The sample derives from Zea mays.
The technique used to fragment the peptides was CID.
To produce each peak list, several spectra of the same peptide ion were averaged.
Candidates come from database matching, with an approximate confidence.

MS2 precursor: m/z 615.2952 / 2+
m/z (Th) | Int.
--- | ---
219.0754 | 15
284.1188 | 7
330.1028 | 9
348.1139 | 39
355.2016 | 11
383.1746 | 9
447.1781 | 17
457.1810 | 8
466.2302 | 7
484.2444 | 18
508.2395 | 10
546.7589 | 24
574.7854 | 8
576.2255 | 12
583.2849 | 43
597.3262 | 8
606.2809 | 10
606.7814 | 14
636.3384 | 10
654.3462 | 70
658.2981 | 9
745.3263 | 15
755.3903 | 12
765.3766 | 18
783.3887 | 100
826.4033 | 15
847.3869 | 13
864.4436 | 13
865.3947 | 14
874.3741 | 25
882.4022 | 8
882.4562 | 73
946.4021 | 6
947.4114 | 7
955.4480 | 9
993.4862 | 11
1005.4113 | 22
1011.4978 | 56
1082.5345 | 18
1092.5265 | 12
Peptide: M(ox)AEVEGLEAHK (prob. 99%)
Modifications: oxidation on M1 | Bonds covered: 9 of 10 | Order not fixed by the main ion series: H10-K11
Peak annotations: 783.39 y7; 882.46 y8; 654.35 y6; 1011.50 y9; 583.28 parent-CH4SO++; 348.11 b3; 765.38 y7-H2O; 484.24 y4; 1082.53 y10; 447.18 b4; 219.08 b2; 606.78 parent-NH3++; 864.44 y8-H2O; 576.23 b5; 355.20 y3; 993.49 y9-H2O; 606.28 parent-H2O++; 636.34 y6-H2O; 330.10 b3-H2O; 882.40 b9-CH4SO; 597.33 y5; 466.23 y4-H2O; 947.41 b9 M+1; 284.12 b3-CH4SO; 946.40 b9